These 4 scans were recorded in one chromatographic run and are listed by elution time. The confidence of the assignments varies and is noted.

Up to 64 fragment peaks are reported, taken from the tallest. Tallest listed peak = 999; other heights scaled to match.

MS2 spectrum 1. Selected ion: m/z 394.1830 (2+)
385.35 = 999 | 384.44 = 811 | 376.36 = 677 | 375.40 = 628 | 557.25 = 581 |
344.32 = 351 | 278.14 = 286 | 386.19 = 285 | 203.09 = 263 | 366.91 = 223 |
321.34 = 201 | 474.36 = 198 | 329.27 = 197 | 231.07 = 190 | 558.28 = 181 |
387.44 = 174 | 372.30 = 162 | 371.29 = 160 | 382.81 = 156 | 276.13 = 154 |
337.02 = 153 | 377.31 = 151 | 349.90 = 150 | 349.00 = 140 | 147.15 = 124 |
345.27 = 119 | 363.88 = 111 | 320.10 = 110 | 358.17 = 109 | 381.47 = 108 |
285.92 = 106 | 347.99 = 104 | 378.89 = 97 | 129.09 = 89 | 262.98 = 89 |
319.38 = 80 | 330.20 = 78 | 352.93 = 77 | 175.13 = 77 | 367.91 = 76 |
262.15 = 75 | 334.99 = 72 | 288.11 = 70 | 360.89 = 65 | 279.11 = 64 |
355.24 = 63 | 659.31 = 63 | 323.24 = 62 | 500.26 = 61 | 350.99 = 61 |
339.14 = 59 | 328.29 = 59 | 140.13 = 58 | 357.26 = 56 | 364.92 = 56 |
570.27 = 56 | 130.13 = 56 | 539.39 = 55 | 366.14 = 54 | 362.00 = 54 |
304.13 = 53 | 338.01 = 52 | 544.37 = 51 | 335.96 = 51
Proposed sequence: TEGEHSK (80%); else something else (20%)
Interpreted peaks: 129.09 [y_1-H2O] | 147.15 [y_1] | 203.09 [a_2] | 231.07 [b_2] | 288.11 [b_3] | 371.29 [y_3] | 385.35 [precursor-H2O 2+] | 500.26 [y_4] | 539.39 [y_5-H2O] | 557.25 [y_5] | 558.28 [y_5 M+1]

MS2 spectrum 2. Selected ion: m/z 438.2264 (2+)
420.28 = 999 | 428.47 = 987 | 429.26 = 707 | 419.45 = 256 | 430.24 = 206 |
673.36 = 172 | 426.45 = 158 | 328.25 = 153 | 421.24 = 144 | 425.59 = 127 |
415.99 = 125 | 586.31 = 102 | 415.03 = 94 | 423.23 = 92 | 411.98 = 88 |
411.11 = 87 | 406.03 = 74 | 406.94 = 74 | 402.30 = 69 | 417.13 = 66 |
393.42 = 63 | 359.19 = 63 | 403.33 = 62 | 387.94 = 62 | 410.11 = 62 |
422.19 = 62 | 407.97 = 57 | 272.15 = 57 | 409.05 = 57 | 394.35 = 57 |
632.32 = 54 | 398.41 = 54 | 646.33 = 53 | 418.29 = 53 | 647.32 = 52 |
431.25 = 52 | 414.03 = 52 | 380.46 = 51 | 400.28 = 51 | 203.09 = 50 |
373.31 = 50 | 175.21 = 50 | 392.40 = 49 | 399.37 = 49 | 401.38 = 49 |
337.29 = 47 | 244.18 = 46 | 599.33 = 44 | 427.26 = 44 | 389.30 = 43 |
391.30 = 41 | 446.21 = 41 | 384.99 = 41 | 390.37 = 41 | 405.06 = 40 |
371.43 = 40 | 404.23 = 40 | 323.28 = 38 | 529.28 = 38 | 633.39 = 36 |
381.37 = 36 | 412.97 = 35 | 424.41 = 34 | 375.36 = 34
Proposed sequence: KDEQVEK (35%); else DSSGVPVSK (25%); else something else (40%)
Different peptides fit this precursor.
Interpreted peaks, taking the likeliest candidate: 244.18 [b_2] | 373.31 [b_3] | 375.36 [y_3] | 632.32 [y_5]

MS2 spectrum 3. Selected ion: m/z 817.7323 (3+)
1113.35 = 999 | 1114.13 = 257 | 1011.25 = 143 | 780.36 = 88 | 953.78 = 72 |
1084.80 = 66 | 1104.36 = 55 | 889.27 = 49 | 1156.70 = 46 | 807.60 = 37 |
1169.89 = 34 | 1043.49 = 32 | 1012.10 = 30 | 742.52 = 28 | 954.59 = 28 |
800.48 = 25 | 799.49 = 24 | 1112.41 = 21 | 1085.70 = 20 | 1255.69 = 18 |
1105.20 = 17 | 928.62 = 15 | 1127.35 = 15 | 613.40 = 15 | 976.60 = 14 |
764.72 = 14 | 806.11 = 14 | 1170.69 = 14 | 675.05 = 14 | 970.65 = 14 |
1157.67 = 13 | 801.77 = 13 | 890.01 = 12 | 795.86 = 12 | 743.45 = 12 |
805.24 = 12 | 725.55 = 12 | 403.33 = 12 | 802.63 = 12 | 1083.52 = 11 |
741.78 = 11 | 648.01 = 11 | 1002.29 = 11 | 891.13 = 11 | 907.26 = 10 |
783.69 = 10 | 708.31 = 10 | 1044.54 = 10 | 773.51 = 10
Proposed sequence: GEVGAPGSKGEAGPTGPMGAM[Oxidation]GPLGPR (75%); else GEVGAPGSKGEAGPTGPM[Oxidation]GAMGPLGPR (10%); else something else (15%)
These differ only in where the modification sits.
Interpreted peaks, taking the likeliest candidate: 1011.25 [y_22-NH3 2+] | 1156.70 [y_12] | 1157.67 [y_12 M+1]

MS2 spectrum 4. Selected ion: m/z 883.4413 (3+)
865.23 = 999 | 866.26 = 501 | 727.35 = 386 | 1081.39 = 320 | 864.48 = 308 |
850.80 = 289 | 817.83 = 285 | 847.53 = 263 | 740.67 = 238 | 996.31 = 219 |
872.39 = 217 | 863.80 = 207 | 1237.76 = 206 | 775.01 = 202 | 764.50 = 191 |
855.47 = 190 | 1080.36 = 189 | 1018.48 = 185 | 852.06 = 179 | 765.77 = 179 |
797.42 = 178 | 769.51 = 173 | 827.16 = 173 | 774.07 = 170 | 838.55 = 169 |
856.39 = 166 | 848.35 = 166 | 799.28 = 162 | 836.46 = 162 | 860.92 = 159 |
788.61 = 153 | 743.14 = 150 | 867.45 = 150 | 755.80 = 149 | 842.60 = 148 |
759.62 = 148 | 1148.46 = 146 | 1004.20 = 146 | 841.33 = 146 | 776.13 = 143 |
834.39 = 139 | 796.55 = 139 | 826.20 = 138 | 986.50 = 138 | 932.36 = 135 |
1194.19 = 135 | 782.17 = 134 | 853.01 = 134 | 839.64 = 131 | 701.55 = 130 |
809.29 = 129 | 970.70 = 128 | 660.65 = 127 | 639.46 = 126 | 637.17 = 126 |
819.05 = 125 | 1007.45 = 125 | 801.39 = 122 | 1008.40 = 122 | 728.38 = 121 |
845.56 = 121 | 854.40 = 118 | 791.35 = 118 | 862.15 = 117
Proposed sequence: ISNRPAFMPSEGKMVSDIAGAWQR (90%)
Interpreted peaks: 639.46 [b_6] | 774.07 [b_14 2+] | 801.39 [y_7] | 817.83 [y_15 2+] | 1237.76 [b_23 2+]

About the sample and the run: The sample analysed here came from Homo sapiens. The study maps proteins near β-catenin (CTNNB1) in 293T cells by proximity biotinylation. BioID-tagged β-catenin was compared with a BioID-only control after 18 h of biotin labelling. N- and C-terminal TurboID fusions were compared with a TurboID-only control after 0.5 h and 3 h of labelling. Proteolysis was carried out with trypsin. Tandem mass spectra were obtained on LTQ Orbitrap Velos by means of CID fragmentation. Low-resolution MS/MS; allow 0.5 m/z on fragment masses.